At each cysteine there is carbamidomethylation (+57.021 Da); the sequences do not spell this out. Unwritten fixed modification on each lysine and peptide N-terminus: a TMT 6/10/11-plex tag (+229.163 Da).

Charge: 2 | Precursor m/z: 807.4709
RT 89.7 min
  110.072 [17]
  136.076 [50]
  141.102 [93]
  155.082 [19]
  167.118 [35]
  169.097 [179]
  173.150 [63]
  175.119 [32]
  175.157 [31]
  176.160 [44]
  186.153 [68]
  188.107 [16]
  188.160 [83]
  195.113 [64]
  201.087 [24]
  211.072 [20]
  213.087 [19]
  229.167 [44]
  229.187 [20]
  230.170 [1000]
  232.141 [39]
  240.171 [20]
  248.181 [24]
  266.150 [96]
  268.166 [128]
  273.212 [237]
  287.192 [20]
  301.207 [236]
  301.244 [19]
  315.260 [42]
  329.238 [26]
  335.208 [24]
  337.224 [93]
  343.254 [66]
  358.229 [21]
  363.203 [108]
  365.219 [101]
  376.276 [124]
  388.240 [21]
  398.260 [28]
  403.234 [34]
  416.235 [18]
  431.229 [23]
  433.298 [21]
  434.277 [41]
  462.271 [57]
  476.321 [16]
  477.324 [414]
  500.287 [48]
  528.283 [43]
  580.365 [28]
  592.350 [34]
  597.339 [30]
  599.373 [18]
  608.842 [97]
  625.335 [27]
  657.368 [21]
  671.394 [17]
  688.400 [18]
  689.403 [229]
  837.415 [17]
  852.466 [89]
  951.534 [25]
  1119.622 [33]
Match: APPPAVYPDTK [firm]
Formula: C70[13C]8H122N14[15N]2O20
Calculated mass: 1612.9230 Da
Error: +2.6 ppm
Share of listed intensity explained: 67%
Neutral mass: 1612.927 Da
Residues whose order the peaks leave open: P4-A5
Interpreted peaks:
mz,ion
376.28,y1+
477.32,y2+
592.35,y3+
689.40,y4+
852.47,y5+
951.53,y6+
1119.62,y8+
608.84,y9++
657.37,y10++
301.21,b1+
398.26,b2+
671.39,y4-H2O+
273.21,a1+
266.15,PPA internal
268.17,PAV internal
363.20,PPPA internal
365.22,PPAV internal
431.23,PAVY internal
462.27,PPPAV internal
528.28,PPAVY internal
625.34,PPPAVY internal
136.08,immonium Y
230.17,cleaved tag

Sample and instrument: The analysed material came from Emiliania huxleyi. Cleaved with trypsin. Which instrument and fragmentation? Q Exactive HF and HCD.